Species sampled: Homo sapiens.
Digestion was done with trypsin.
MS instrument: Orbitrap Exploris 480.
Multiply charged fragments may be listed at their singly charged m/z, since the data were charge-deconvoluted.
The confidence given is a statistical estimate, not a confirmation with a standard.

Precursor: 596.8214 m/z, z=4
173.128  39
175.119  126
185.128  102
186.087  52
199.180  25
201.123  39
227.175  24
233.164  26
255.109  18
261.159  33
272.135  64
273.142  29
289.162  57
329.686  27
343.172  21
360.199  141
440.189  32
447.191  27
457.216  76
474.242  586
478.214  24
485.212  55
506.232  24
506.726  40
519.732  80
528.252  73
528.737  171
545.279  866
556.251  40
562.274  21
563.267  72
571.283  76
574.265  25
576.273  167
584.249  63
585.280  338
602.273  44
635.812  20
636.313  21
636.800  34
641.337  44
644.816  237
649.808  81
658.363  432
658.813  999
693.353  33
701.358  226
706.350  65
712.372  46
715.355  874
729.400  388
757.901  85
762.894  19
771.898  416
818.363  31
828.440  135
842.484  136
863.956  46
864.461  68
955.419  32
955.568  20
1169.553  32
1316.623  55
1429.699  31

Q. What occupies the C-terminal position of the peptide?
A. Arginine, R.

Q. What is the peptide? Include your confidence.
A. ISMDHPHHTLFIILALANANR
Conf.: 99%

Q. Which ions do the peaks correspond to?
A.
a2 173.128
y1 175.119
int LA 185.128
int AN 186.087
int II-CO 199.180
b2 201.123
int II 227.175
int LF-CO 233.164
int LF 261.159
y2-NH3 272.135
y5++ 273.142
y2 289.162
y6++ 329.686
y3-NH3 343.172
y3 360.199
b4 447.191
y4-NH3 457.216
y4 474.242
b8++ 478.214
b9-H2O++ 519.732
y5-NH3 528.252
b9++ 528.737
y5 545.279
a5 556.251
b10-H2O++ 576.273
b5 584.249
b10++ 585.280
y6-NH3 641.337
b11-H2O++ 649.808
y6 658.363
b11++ 658.813
b12-H2O++ 706.350
y7-NH3 712.372
b12++ 715.355
y7 729.400
b13-H2O++ 762.894
b13++ 771.898
b7 818.363
b14++ 828.440
y8 842.484
b15++ 863.956
b15++ isotope 864.461
b8 955.419
y9 955.568
b10 1169.553
b11 1316.623
b12 1429.699

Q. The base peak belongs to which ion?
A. The ion b11++ gives the peak at m/z 658.813; it corresponds to the first 11 residues (ISMDHPHHTLF), charge 2+.

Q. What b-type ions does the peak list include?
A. b2, b4, b5, b7, b8, b9, b10, b11, b12, b13, b14 and b15.

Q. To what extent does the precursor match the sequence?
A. A theoretical m/z of 596.8219 puts the error at -0.8 ppm.